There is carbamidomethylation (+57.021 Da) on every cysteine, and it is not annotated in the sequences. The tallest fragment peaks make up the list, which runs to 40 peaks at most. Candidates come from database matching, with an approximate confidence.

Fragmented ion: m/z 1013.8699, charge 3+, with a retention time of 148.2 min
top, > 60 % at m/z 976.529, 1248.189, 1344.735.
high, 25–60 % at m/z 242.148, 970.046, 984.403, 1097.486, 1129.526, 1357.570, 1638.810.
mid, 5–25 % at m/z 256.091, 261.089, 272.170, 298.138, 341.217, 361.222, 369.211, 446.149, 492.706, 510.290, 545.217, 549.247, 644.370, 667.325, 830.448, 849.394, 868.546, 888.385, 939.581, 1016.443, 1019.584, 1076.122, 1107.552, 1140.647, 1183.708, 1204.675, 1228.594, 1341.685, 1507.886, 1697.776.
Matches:
1. DSADGVSQELVSAGLVDGRDLVIVAANLQK 90%
Matched intensity: 30%
Cleavages seen: 9 of 29
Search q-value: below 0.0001
Organism: Sparus aurata
Order taken from the database: D1-G5, S12-R19, D20-V24, A25-K30
Peaks accounted for:
- 242.148: int(AGL)
- 256.091: b3-H2O
- 341.217: int(AGLV)
- 446.149: b5
- 545.217: b6
- 644.370: y6
- 970.046: y19 2+
- 1019.584: y20 2+
- 1076.122: y21 2+
- 1140.647: y22 2+
- 1183.708: y11
- 1204.675: y23 2+
- 1248.189: y24 2+
Further peaks fit a co-eluting peptide: HLEGMSEEAIMELNLPTGIPIVYELDK, 3+, precursor 1014.51. Ions: y5 667.325, y8 976.529, b9 984.403, b10 1097.486, y12 1344.735, b12 1357.570, b15 1697.776

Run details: Species sampled: Sparus aurata. Experimental condition: material: skin mucus; treatment: hypoxia. The proteins underwent trypsin digestion. Recorded on Q Exactive.